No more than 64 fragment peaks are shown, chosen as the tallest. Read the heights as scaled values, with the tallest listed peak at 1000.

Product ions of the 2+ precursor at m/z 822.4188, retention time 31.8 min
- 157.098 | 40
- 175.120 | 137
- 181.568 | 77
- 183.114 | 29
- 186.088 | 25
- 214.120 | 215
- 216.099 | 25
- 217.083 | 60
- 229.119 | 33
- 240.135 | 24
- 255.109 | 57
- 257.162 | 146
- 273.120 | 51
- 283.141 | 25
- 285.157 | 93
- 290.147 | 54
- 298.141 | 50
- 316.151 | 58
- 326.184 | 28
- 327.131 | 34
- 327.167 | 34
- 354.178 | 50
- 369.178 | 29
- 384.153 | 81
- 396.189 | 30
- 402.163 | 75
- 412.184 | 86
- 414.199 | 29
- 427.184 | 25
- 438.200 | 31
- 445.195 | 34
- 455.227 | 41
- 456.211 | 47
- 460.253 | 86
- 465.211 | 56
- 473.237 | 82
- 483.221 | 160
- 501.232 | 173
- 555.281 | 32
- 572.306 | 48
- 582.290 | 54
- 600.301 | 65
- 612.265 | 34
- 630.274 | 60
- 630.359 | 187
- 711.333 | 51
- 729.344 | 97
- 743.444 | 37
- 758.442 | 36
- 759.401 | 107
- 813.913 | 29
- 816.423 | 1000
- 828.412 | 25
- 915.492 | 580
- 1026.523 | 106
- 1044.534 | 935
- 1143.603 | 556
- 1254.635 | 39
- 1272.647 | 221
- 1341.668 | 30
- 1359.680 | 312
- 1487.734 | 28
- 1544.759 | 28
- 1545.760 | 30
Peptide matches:
* VGGASEVEVGEK[Acetyl]K[Acetyl]DR (0.90)
Mods: acetylation on K12 and acetylation on K13; Formula: C68H114N20O27; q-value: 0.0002; Source protein: Heat shock protein 60, mitochondrial (HSP60, P19882); Protein's organism: Saccharomyces cerevisiae; Measured neutral mass: 1642.823 Da
Peak annotations: 157.098 [b(2)], 175.120 [y(1)], 186.088 [int. GGA], 214.120 [b(3)], 216.099 [int. GAS], 217.083 [int. SE], 229.119 [int. EV], 257.162 [a(4)], 273.120 [y(2)-NH3], 285.157 [b(4)], 290.147 [y(2)], 298.141 [int. SEV-H2O], 316.151 [int. SEV], 354.178 [b(5)-H2O], 445.195 [int. SEVE], 460.253 [y(3)], 473.237 [a(6)], 483.221 [b(6)-H2O], 501.232 [b(6)], 572.306 [y(9)²⁺], 582.290 [b(7)-H2O], 600.301 [b(7)], 630.359 [y(4)], 711.333 [b(8)-H2O], 729.344 [b(8)], 759.401 [y(5)], 813.913 [precursor-NH3²⁺], 816.423 [y(6)], 828.412 [b(9)], 915.492 [y(7)], 1026.523 [y(8)-H2O], 1044.534 [y(8)], 1143.603 [y(9)], 1254.635 [y(10)-H2O], 1272.647 [y(10)], 1341.668 [y(11)-H2O], 1359.680 [y(11)], 1487.734 [y(13)], 1544.759 [y(14)], 1545.760 [y(14) iso1]

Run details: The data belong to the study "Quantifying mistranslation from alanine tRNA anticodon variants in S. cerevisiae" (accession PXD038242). Taxonomy: Saccharomyces cerevisiae. Sample details: material: cells; medium: medium lacking leucine and uracil. Enzymatic digestion was performed using trypsin. Recorded with HCD fragmentation (instrument: Orbitrap Eclipse).